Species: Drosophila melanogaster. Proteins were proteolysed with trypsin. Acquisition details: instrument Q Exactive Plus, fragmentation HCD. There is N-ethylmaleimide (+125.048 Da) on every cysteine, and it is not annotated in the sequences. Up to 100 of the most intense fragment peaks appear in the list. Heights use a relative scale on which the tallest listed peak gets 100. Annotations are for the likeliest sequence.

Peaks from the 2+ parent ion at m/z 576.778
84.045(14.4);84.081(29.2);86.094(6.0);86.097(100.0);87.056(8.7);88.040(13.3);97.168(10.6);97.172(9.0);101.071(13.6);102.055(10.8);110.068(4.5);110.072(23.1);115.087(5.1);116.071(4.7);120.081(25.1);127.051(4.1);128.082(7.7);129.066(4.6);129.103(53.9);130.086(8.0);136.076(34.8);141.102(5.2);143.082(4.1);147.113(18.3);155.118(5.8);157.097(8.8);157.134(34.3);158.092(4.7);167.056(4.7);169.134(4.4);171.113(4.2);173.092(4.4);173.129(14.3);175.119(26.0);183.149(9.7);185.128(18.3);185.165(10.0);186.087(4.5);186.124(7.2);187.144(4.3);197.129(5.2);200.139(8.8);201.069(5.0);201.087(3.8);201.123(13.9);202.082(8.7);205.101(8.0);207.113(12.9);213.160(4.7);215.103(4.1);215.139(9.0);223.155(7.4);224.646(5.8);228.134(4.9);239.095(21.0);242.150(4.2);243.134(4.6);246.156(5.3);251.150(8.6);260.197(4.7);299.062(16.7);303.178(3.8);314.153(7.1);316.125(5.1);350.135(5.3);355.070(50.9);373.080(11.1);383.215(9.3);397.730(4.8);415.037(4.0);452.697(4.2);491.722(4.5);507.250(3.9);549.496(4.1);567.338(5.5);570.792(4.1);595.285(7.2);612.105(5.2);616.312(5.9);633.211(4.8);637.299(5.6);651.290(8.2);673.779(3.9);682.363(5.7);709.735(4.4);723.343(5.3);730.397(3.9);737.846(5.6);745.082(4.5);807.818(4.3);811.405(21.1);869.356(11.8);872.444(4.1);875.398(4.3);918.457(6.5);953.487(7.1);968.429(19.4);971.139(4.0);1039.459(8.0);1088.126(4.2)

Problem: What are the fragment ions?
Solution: imm L/I 86.10 | y1 175.12 | imm H 110.07 | y7 811.41 | imm E-H2O 84.05 | imm D 88.04 | imm E 102.06 | y3 383.22 | y8 1039.46 | a2 314.15 | y6 682.36 | y5 567.34 | y2 246.16 | y1-NH3 158.09

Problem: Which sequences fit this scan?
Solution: LCEDAIHAR
Confidence in the match: 99%

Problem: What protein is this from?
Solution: Vinculin (Vinc, O46037), residues 622 to 630.

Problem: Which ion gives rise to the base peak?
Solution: The peak at m/z 86.097 comes from imm L/I, that is, the immonium ion of leucine or isoleucine.

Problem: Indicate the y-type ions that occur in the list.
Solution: y1, y2, y3, y5, y6, y7 and y8.

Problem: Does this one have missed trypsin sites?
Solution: The peptide contains none.